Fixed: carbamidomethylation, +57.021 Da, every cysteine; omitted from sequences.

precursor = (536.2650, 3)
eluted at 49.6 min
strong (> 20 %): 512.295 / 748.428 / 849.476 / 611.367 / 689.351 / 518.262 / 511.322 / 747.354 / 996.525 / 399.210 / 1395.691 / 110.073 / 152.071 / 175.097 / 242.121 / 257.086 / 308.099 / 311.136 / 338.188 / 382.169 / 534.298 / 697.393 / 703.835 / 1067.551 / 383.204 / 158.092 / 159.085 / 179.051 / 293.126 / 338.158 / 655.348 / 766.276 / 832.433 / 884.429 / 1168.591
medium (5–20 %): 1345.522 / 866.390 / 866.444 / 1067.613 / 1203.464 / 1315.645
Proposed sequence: ISS[Phospho]ATAFTHVLHSR
Confidence in the match: 0.75
Lower-ranked matches: IS[Phospho]SATAFTHVLHSR, 0.15; ISSAT[Phospho]AFTHVLHSR, 0.05
The fragments leave the site open.
Measured neutral mass: 1605.773 Da
Interpreted peaks (best match): imm H 110.073 | y_1-NH3 158.092 | THV internal 338.188 | y_3 399.210 | y_4 512.295 | y_9 2+ 534.298 | y_5 611.367 | y_12 2+ 703.835 | y_13 2+ 747.354 | y_6 748.428 | y_7-NH3 832.433 | y_7 849.476 | y_8 996.525 | y_9 1067.551 | y_10 1168.591 | y_13-H3PO4 1395.691

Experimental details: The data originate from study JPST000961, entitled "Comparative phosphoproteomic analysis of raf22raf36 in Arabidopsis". Derived from Arabidopsis thaliana. Proteolysis was carried out with trypsin. Acquisition instrument: TripleTOF 5600.